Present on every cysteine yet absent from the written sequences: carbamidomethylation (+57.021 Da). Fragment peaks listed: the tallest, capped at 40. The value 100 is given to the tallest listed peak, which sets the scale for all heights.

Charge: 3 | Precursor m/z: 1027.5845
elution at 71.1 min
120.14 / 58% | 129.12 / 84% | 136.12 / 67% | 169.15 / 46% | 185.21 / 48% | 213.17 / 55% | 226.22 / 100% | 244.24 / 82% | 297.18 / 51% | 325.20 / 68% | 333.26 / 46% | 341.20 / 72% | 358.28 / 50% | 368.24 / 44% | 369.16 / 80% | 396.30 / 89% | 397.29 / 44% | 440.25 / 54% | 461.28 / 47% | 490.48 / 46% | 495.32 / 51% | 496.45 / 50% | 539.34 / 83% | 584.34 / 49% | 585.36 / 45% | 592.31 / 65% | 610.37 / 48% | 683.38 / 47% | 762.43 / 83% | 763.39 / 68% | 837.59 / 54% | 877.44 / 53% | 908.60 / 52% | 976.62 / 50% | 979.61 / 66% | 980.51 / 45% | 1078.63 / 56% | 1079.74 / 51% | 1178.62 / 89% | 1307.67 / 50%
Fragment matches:
* 369.16 = y3
* 185.21 = y3^2
* 539.34 = y5
* 1307.67 = b24^2
Candidate sequences:
1) KLLATLLLNQTNPVDLSSLHQQNAVPPR, probability 0.60
Precursor neutral mass: 3079.732 Da

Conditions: Sample species: Escherichia coli. The sample: material: cell pellet; medium: Mueller-Hinton II broth; time: overnight culture. The enzyme used for digestion was trypsin. Which instrument and fragmentation? Orbitrap Fusion Lumos and HCD. Low-resolution MS/MS; allow 0.5 m/z on fragment masses.